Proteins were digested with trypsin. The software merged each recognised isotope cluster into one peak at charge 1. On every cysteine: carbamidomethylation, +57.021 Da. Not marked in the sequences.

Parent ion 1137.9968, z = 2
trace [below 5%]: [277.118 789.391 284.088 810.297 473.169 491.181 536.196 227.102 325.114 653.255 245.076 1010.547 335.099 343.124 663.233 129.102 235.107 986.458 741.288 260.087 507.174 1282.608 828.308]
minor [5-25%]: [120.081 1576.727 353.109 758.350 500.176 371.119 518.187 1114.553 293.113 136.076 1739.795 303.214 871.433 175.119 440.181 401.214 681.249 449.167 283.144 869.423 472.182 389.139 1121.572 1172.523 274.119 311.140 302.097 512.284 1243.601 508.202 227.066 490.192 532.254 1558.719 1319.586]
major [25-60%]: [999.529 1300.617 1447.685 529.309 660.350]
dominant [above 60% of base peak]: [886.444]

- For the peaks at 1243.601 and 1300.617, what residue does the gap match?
  The gap equals 57.016 and corresponds to glycine (G), which has a residue mass of 57.021.

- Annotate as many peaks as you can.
  120.081: imm. F, 129.102: y1-H2O+, 136.076: imm. Y, 227.066: b2-H2O+, 227.102: internal PE, 235.107: internal SF, 245.076: b2+, 260.087: internal DGS, 277.118: internal EF, 283.144: internal FY-CO, 284.088: b3-H2O+, 293.113: internal YE, 302.097: b3+, 303.214: y2+, 311.140: internal FY, 371.119: b4-H2O+, 440.181: internal FYE, 449.167: internal FGED, 508.202: a5+, 512.284: y4-NH3+, 518.187: b5-H2O+, 529.309: y4+, 536.196: b5+, 660.350: y5+, 681.249: b6-H2O+, 789.391: y6+, 810.297: b7-H2O+, 828.308: b7+, 869.423: y7-NH3+, 886.444: y7+, 999.529: y8+, 1114.553: y9+, 1243.601: y10+, 1282.608: y11-H2O+, 1300.617: y11+, 1447.685: y12+, 1558.719: y13-H2O+, 1576.727: y13+, 1739.795: y14+

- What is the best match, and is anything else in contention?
  #1 EDGSFYEFGEDIPEMPERK: 99%

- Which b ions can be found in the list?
  b2, b3, b5 and b7.

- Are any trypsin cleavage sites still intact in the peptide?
  The sequence shows 1: after R18.

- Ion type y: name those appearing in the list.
  y2, y4, y5, y6, y7, y8, y9, y10, y11, y12, y13 and y14.

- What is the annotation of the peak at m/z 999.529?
  m/z 999.529 is y8+: the last 8 residues (IPEMPERK), charge 1+.